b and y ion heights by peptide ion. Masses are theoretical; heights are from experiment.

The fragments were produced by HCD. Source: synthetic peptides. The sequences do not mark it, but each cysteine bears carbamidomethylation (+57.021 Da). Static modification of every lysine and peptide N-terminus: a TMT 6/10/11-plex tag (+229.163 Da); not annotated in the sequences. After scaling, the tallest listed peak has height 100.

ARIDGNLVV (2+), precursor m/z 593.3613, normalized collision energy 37
- 118.086; 5 "y1"
- 217.155; 14 "y2"
- 301.207; 1 "b1"
- 343.213; 59 "b4++"
- 371.724; 5 "b5++"
- 428.746; 73 "b6++"
- 457.308; 2 "b2"
- 485.288; 100 "b7++"
- 534.822; 56 "b8++"
- 685.419; 8 "b4"
- 742.441; 2 "b5"
- 856.484; 30 "b6"
- 969.568; 24 "b7"
- 1068.636; 2 "b8"

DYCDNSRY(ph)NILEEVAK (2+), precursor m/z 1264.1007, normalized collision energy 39
- 345.197; 54 "b1"
- 376.276; 100 "y1"
- 447.313; 83 "y2"
- 508.260; 14 "b2"
- 546.381; 43 "y3"
- 668.291; 9 "b3"
- 675.424; 33 "y4"
- 749.287; 7 "b9++"
- 772.408; 1 "y10++"
- 783.318; 48 "b4"
- 804.466; 23 "y5"
- 805.829; 3 "b10++"
- 815.924; 5 "y11++"
- 862.371; 4 "b11++"
- 872.945; 19 "y12++"
- 897.361; 9 "b5"
- 917.551; 18 "y6"
- 926.892; 8 "b12++"
- 930.459; 2 "y13++"
- 984.393; 4 "b6"
- 991.414; 8 "b13++"
- 1010.474; 1 "y14++"
- 1030.635; 5 "y7"
- 1040.948; 2 "b14++"
- 1092.006; 14 "y15++"
- 1140.494; 4 "b7"
- 1144.677; 4 "y8"
- 1387.707; 3 "y9"

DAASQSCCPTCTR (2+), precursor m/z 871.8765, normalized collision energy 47
- 175.119; 36 "y1"
- 276.167; 12 "y2"
- 345.197; 100 "b1"
- 416.234; 52 "b2"
- 436.197; 7 "y3"
- 487.271; 47 "b3"
- 537.245; 3 "y4"
- 574.303; 28 "b4"
- 634.298; 21 "y5"
- 702.362; 20 "b5"
- 789.394; 14 "b6"
- 794.328; 7 "y6"
- 949.425; 7 "b7"
- 1041.391; 5 "y8"
- 1398.556; 8 "y12"

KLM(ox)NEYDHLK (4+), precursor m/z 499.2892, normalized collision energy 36
- 294.218; 5 "b1++"
- 313.713; 32 "y3++"
- 350.760; 8 "b2++"
- 371.226; 5 "y4++"
- 376.276; 100 "y1"
- 424.277; 5 "b3++"
- 452.758; 4 "y5++"
- 489.360; 92 "y2"
- 502.599; 7 "b8+++"
- 545.820; 16 "b5++"
- 574.301; 3 "y7++"
- 587.428; 4 "b1"
- 626.419; 14 "y3"
- 627.352; 3 "b6++"
- 684.865; 59 "b7++"
- 741.446; 9 "y4"
- 753.395; 4 "b8++"
- 904.509; 3 "y5"
- 1147.594; 5 "y7"

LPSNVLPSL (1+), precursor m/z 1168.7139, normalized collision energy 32
- 316.187; 11 "y3"
- 343.254; 64 "b1"
- 429.271; 5 "y4"
- 440.307; 3 "b2"
- 527.339; 7 "b3"
- 641.382; 49 "b4"
- 740.450; 90 "b5"
- 826.467; 8 "y8"
- 853.534; 100 "b6"
- 950.587; 2 "b7"
- 1037.619; 4 "b8"

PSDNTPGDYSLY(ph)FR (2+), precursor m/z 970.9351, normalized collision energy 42
- 175.119; 75 "y1"
- 322.187; 20 "y2"
- 327.223; 3 "b1"
- 414.255; 20 "b2"
- 529.282; 100 "b3"
- 565.217; 13 "y3"
- 643.325; 45 "b4"
- 678.301; 11 "y4"
- 744.373; 41 "b5"
- 765.333; 15 "y5"
- 928.396; 69 "y6"
- 1013.474; 34 "b8"
- 1043.423; 4 "y7"
- 1100.445; 9 "y8"
- 1176.537; 5 "b9"
- 1197.498; 17 "y9"
- 1263.569; 6 "b10"
- 1412.588; 6 "y11"

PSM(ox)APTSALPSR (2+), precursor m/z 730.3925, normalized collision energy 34
- 175.119; 86 "y1"
- 262.151; 5 "y2"
- 359.204; 88 "y3"
- 414.255; 52 "b2"
- 472.288; 16 "y4"
- 543.325; 19 "y5"
- 561.290; 25 "b3"
- 630.357; 31 "y6"
- 632.328; 45 "b4"
- 828.457; 100 "y8"
- 830.428; 6 "b6"
- 899.495; 50 "y9"
- 917.460; 9 "b7"
- 988.497; 30 "b8"
- 1101.581; 41 "b9"
- 1133.562; 5 "y11"
- 1285.666; 8 "b11"

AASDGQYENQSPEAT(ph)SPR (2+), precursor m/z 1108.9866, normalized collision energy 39
- 175.119; 17 "y1"
- 272.172; 34 "y2"
- 301.207; 57 "b1"
- 359.204; 37 "y3"
- 372.244; 35 "b2"
- 459.276; 15 "b3"
- 574.303; 100 "b4"
- 631.325; 14 "b5"
- 759.383; 39 "b6"
- 922.447; 18 "b7"
- 1051.489; 69 "b8"
- 1165.532; 12 "b9"
- 1293.591; 16 "b10"
- 1380.623; 14 "b11"
- 1606.718; 5 "b13"